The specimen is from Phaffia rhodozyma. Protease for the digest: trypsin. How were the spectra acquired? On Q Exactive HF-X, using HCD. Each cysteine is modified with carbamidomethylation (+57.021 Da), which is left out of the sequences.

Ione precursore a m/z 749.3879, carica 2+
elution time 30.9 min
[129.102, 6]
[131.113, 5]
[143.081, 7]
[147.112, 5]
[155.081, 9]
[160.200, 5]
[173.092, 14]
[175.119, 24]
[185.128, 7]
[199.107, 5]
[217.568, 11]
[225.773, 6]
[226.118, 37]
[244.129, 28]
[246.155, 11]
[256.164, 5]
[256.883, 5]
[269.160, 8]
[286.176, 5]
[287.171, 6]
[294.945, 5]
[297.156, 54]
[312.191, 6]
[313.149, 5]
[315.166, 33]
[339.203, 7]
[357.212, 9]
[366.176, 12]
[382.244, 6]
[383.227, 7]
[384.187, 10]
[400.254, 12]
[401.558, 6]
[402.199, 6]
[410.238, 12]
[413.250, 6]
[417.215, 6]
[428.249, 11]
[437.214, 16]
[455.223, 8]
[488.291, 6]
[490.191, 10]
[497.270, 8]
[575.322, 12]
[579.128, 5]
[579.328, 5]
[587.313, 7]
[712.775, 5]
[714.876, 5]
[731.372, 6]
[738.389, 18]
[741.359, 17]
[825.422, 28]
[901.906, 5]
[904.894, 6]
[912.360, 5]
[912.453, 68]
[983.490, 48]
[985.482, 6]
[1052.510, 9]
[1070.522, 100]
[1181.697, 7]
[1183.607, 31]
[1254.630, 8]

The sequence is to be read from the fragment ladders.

The precursor m/z of 749.3879 at charge 2+ translates to a neutral mass of 1496.761 Da.

Stepping through the y ions from the C-terminus, beginning from water plus a proton (19.018):
y1 175.119: +156.101 = R
y2 246.155: +71.036 = A
y ion 488.291: +242.136 = a mass that would fit E + L/I, or K + N
y ion 575.322: +87.031 = S
y ion 738.389: +163.067 = Y
y ion 825.422: +87.033 = S
y ion 912.453: +87.031 = S
y ion 983.490: +71.037 = A
y ion 1070.522: +87.032 = S
y ion 1183.607: +113.085 = L/I
Interval from the last y ion to the full peptide (MH+): 314.16 = a mass that would fit K + W

b series, N-terminal end first, starting from the mass of a proton (1.007):
b2 143.081: +142.074 = a gap consistent with A + A
b3 244.129: +101.048 = T
b4 315.166: +71.037 = A
b5 428.249: +113.083 = L/I

What the steps support is {142.074}TALSASSYS{242.136}AR; they leave the rest open. I and L are not distinguished.

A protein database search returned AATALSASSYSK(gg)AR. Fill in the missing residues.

AA accounts for the 142.074 gap (calc. 142.074).
K(gg) accounts for the 242.136 gap (calc. 242.138).
Peptide mass: 1496.758 Da (calculated).

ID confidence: 99%
Identified fragments:
ion	m/z
b2+	143.081
internal AT-H2O	155.081
internal AT	173.092
y1+	175.119
internal AL	185.128
b3-H2O+	226.118
b3+	244.129
y2+	246.155
internal TAL	286.176
a4+	287.171
b4-H2O+	297.156
b4+	315.166
internal ATAL	357.212
a5+	400.254
b5-H2O+	410.238
b5+	428.249
y3+	488.291
b6-H2O+	497.270
y4+	575.322
y5+	738.389
y6+	825.422
y7+	912.453
y8+	983.490
y9-H2O+	1052.510
y9+	1070.522
y10+	1183.607